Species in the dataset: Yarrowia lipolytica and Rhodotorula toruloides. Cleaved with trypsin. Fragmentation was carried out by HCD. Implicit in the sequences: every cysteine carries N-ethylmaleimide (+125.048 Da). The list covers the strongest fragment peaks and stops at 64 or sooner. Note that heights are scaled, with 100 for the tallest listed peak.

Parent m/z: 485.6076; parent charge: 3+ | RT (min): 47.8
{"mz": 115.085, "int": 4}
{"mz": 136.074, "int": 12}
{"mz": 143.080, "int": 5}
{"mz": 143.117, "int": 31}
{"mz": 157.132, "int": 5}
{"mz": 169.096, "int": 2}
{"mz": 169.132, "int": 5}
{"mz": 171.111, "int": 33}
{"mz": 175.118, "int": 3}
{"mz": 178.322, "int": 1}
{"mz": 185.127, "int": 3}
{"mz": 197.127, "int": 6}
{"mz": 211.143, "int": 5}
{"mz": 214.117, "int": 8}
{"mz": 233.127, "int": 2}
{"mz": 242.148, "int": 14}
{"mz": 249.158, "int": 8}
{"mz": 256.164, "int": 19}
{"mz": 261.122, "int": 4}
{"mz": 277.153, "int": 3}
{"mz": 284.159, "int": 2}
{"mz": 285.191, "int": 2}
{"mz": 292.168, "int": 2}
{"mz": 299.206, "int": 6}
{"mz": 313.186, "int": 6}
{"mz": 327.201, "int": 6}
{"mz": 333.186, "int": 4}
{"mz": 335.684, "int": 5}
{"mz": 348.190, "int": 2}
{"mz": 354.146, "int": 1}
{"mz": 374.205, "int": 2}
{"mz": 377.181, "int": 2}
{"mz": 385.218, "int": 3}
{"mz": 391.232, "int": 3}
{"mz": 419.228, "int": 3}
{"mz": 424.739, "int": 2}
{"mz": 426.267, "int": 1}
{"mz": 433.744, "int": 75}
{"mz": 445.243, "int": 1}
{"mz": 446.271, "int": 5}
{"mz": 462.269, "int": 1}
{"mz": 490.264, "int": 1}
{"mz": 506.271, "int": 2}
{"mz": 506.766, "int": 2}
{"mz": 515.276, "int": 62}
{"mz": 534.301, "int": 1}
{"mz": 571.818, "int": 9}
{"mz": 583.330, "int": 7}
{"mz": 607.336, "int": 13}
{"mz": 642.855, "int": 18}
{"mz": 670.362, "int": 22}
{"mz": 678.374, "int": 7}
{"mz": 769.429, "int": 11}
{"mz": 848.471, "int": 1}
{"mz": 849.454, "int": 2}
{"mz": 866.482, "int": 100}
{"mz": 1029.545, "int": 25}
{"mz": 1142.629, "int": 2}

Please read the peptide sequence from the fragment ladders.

The precursor is at m/z 485.6076, its charge is 3+, and its neutral mass is 1453.801 Da.

y series, read from the C-terminus, starting from water plus a proton (19.018):
y1 175.118: +156.100 = R
y3 333.186: +158.068 = a gap consistent with A + S, or G + T
y4 446.271: +113.085 = L/I
y5 583.330: +137.059 = H
y6 670.362: +87.032 = S
y7 769.429: +99.067 = V
y8 866.482: +97.053 = P
y9 1029.545: +163.063 = Y
y10 1142.629: +113.084 = L/I
Delta mass, final y ion to intact peptide (MH+): 312.18 = a gap (residues unknown)

b ions read from the N-terminal end; the starting point is a proton (1.007):
b2 171.111: +170.104 = a gap consistent with A + V, or G + L/I
b3 242.148: +71.037 = A
b4 313.186: +71.038 = A
b5 426.267: +113.081 = L/I

Result: [170.104 Da]AALYPVSHL[158.068 Da]R, incomplete where a mass is shown. L is written for L/I.

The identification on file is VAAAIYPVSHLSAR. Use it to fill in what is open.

The gap of 170.104 is VA, calculated 170.106.
The gap of 158.068 is SA, calculated 158.069.
The whole peptide comes to 1453.804 Da, against 1453.801 measured.

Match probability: 0.99
Annotated peaks: 115.085 int AA-CO, 136.074 imm(Y), 143.080 int AA, 143.117 a2, 157.132 int AI-CO, 169.132 int PV-CO, 171.111 b2, 175.118 y1, 185.127 int AI, 197.127 int PV, 214.117 int AAA, 233.127 int YP-CO, 242.148 b3, 249.158 int IY-CO, 256.164 int AAI, 261.122 int YP, 277.153 int IY, 284.159 int PVS, 285.191 a4, 292.168 y5^2+, 313.186 b4, 327.201 int AAAI, 333.186 y3, 335.684 y6^2+, 348.190 int AIY, 374.205 int IYP, 385.218 y7^2+, 419.228 int AAIY, 424.739 y8-H2O^2+, 426.267 b5, 433.744 y8^2+, 445.243 int AIYP, 446.271 y4, 506.271 y9-H2O^2+, 506.766 y9-NH3^2+, 515.276 y9^2+, 534.301 int PVSHL, 571.818 y10^2+, 583.330 y5, 607.336 y11^2+, 642.855 y12^2+, 670.362 y6, 678.374 y13^2+, 769.429 y7, 848.471 y8-H2O, 849.454 y8-NH3, 866.482 y8, 1029.545 y9, 1142.629 y10